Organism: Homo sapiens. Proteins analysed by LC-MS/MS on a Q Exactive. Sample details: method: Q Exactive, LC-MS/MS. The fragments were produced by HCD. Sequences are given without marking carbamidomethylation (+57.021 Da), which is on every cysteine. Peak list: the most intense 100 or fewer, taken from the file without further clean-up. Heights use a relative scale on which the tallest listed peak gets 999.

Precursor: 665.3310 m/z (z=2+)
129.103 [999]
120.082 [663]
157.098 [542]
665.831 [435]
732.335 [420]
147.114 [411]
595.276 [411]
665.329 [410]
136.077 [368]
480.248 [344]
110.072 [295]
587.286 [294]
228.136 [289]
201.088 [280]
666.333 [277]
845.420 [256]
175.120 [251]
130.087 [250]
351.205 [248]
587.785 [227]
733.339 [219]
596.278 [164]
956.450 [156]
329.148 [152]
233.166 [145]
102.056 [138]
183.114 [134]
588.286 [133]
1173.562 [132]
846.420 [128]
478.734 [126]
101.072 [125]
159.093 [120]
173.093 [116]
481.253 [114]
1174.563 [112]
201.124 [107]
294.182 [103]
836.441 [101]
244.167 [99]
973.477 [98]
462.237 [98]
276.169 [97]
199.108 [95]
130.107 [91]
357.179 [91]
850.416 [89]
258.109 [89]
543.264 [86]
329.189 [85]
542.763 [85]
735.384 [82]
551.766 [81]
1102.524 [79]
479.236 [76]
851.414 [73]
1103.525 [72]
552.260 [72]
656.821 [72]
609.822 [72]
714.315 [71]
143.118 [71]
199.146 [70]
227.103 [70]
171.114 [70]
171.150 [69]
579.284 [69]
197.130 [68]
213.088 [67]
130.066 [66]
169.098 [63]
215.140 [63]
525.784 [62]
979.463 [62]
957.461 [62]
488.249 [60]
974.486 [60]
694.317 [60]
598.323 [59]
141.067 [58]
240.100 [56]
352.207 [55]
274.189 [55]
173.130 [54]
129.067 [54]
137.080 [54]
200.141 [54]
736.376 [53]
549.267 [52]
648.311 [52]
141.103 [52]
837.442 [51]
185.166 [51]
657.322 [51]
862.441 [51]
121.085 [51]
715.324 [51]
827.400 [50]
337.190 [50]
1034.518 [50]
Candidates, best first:
- GVAEQLHN[Deamidated]EGFK | 99%
Chemical formula: C58H88N16O20
Monoisotopic mass: 1328.6361 Da
Error: +8.5 ppm
Explained intensity: 76%
Protein: Carbamoyl-phosphate synthase [ammonia], mitochondrial (CPS1, P31327)
Location: 1376-1387
Protein's organism: Homo sapiens
Order taken from the database: G1-V2
Matched peaks:
m/z 129.103: a2+
m/z 120.082: imm F
m/z 157.098: b2+
m/z 665.831: parent++ isotope
m/z 732.335: y6+
m/z 147.114: y1+
m/z 595.276: y5+
m/z 665.329: parent++
m/z 480.248: y4+
m/z 110.072: imm H
m/z 587.286: y10++
m/z 228.136: b3+
m/z 201.088: internal AE
m/z 666.333: parent++ 2nd isotope
m/z 845.420: y7+
m/z 130.087: y1-NH3+
m/z 351.205: y3+
m/z 587.785: y10++ isotope
m/z 733.339: y6+ isotope
m/z 596.278: y5+ isotope
m/z 956.450: y8-NH3+
m/z 329.148: internal AEQ
m/z 102.056: imm E
m/z 588.286: y10++ 2nd isotope
m/z 1173.562: y10+
m/z 846.420: y7+ isotope
m/z 478.734: y8-NH3++
m/z 101.072: imm Q
m/z 173.093: internal AE-CO
m/z 481.253: y4+ isotope
m/z 1174.563: y10+ isotope
m/z 294.182: y2+
m/z 973.477: y8+
m/z 462.237: y4-H2O+
m/z 130.107: a2+ isotope
m/z 357.179: b4+
m/z 850.416: b8+
m/z 258.109: internal EQ
m/z 543.264: y9-H2O++ isotope
m/z 542.763: y9-H2O++
m/z 735.384: b7+
m/z 551.766: y9++
m/z 1102.524: y9+
m/z 479.236: y8-NH3++ isotope
m/z 851.414: b8+ isotope
m/z 1103.525: y9+ isotope
m/z 656.821: parent-NH3++
m/z 143.118: internal VA-CO
m/z 171.114: internal VA
m/z 979.463: b9+
m/z 957.461: y8-NH3+ isotope
m/z 974.486: y8+ isotope
m/z 598.323: b6+
m/z 240.100: internal EQ-H2O
m/z 352.207: y3+ isotope
m/z 200.141: a3+
m/z 657.322: parent-NH3++ isotope
m/z 121.085: imm F isotope